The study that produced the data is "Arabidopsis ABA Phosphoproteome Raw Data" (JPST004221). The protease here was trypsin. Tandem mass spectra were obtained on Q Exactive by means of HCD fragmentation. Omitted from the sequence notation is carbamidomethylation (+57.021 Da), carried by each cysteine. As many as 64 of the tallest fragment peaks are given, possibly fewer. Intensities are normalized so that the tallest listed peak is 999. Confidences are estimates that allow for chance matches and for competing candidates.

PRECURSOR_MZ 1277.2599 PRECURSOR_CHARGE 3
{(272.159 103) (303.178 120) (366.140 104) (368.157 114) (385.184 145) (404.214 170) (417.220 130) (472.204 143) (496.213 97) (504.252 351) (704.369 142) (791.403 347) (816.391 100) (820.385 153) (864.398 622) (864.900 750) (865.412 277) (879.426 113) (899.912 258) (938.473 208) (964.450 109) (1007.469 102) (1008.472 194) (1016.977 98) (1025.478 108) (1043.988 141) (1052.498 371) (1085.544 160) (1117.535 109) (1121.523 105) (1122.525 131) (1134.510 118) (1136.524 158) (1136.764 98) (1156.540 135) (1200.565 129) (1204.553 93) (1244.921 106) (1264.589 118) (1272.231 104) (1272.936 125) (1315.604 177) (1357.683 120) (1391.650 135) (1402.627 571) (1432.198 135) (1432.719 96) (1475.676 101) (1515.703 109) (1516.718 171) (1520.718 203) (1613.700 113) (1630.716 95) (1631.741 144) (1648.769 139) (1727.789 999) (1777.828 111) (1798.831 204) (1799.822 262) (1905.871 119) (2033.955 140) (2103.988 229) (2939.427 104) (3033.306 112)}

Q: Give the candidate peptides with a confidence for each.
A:
- TGLYSTQQQQQQQQQQQAPDISDDFFSSLSNQR | 99%

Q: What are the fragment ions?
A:
272.159	b3
303.178	y2
385.184	int. QQQ
417.220	y3
504.252	y4
704.369	y6
791.403	y7
864.398	y15++
864.900	y15++ isotope
879.426	b8
899.912	y16++
938.473	y8
1007.469	b9
1085.544	y9
1117.535	b10-H2O
1200.565	y10
1315.604	y11
1391.650	b12
1402.627	y12
1515.703	y13
1516.718	y13 isotope
1613.700	y14-NH3
1630.716	y14
1727.789	y15
1798.831	y16
1799.822	y16 isotope

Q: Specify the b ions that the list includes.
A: b3, b8, b9 and b12.

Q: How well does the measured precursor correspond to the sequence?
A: The error is +0.1 ppm relative to the theoretical m/z of 1277.2598.

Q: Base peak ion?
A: The peak at m/z 1727.789 is the ion y15, which here means the last 15 residues (PDISDDFFSSLSNQR), charge 1+.

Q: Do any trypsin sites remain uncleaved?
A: There are none.